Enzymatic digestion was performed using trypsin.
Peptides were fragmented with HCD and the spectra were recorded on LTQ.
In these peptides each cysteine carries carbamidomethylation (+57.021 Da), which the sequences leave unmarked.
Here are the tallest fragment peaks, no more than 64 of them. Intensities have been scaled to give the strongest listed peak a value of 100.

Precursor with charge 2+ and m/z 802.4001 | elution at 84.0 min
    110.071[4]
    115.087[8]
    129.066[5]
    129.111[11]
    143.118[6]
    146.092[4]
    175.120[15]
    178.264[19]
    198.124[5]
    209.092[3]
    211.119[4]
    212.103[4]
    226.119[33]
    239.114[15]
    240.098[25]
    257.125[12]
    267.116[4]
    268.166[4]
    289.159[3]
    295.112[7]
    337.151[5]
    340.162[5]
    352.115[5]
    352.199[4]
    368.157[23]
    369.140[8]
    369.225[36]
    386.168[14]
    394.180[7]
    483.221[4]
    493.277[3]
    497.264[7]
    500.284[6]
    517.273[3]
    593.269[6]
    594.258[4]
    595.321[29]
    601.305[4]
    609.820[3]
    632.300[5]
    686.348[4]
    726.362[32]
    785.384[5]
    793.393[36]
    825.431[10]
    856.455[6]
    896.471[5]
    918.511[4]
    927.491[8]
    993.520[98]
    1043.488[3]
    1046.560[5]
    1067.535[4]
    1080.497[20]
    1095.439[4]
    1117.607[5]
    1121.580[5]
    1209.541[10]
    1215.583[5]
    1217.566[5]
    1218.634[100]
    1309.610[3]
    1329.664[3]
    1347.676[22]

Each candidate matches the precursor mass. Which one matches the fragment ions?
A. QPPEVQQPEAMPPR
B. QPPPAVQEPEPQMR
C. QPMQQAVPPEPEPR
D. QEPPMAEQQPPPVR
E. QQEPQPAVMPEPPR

E = QQEPQPAVMPEPPR. Matches among the b and y ions: 3 for A, 2 for B, 2 for C, 1 for D and 15 for E.

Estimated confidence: very strong
Explained peaks: 175.120 = y1; 198.124 = PQ-CO internal; 226.119 = PQ internal; 239.114 = b2-H2O; 240.098 = b2-NH3; 257.125 = b2; 268.166 = PAV internal; 352.199 = y3-NH3; 368.157 = b3-H2O; 369.140 = b3-NH3; 369.225 = y3; 386.168 = b3; 483.221 = b4; 493.277 = PQPAV internal; 497.264 = y9²⁺; 593.269 = b5-H2O; 594.258 = b5-NH3; 595.321 = y5; 601.305 = y11-NH3²⁺; 609.820 = y11²⁺; 726.362 = y6; 793.393 = precursor-H2O²⁺; 825.431 = y7; 896.471 = y8; 993.520 = y9; 1121.580 = y10; 1217.566 = b11-H2O; 1218.634 = y11; 1329.664 = y12-H2O; 1347.676 = y12